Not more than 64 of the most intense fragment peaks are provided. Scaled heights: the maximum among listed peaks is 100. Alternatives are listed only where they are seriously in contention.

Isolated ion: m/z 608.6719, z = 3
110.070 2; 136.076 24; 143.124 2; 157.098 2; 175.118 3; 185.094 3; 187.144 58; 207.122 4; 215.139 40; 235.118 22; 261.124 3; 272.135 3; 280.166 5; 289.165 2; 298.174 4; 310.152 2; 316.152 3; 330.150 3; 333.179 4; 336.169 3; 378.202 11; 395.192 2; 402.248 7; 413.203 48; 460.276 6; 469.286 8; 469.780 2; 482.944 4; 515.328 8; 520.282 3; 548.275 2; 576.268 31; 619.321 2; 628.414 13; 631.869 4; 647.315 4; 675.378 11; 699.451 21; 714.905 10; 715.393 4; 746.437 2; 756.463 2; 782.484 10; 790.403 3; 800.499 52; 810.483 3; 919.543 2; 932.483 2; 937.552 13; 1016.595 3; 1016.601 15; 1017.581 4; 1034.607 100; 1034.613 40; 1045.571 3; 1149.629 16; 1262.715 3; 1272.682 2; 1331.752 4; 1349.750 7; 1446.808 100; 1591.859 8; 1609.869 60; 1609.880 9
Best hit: TLYPSLDPHTALILNR
Match confidence: secure
Chemical formula: C83H134N22O24; Calculated monoisotopic mass: 1822.9941 Da; Precursor error: -0.1 ppm; Intensity explained: 79%; Measured neutral mass: 1822.994 Da
Interpreted peaks: 110.070 = immonium H, 136.076 = immonium Y, 157.098 = internal PS-CO, 175.118 = y1, 185.094 = internal PS, 187.144 = a2, 207.122 = internal PH-CO, 215.139 = b2, 235.118 = internal PH, 261.124 = internal YP, 272.135 = y2-NH3, 280.166 = internal PSL-H2O, 289.165 = y2, 298.174 = internal PSL, 310.152 = internal HTA, 316.152 = internal SLD, 336.169 = internal PHT, 378.202 = b3, 402.248 = y3, 413.203 = internal PSLD, 460.276 = y8-H2O^2+, 469.286 = y8^2+, 515.328 = y4, 628.414 = y5, 631.869 = y11^2+, 647.315 = internal PSLDPH, 675.378 = b6, 699.451 = y6, 714.905 = y13-H2O^2+, 715.393 = y13-NH3^2+, 782.484 = y7-H2O, 790.403 = b7, 800.499 = y7, 919.543 = y8-H2O, 937.552 = y8, 1016.601 = y9-H2O, 1017.581 = y9-NH3, 1034.613 = y9, 1149.629 = y10, 1262.715 = y11, 1331.752 = y12-H2O, 1349.750 = y12, 1446.808 = y13, 1591.859 = y14-H2O, 1609.869 = y14

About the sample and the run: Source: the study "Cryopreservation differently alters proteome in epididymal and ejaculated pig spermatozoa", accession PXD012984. Sample species: Sus scrofa domesticus. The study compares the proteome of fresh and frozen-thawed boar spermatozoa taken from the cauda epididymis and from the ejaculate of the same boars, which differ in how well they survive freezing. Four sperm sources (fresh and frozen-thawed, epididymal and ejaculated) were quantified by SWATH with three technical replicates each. Conditions of this sample: material: spermatozoa. The protease used was trypsin. Instrument | TripleTOF 5600.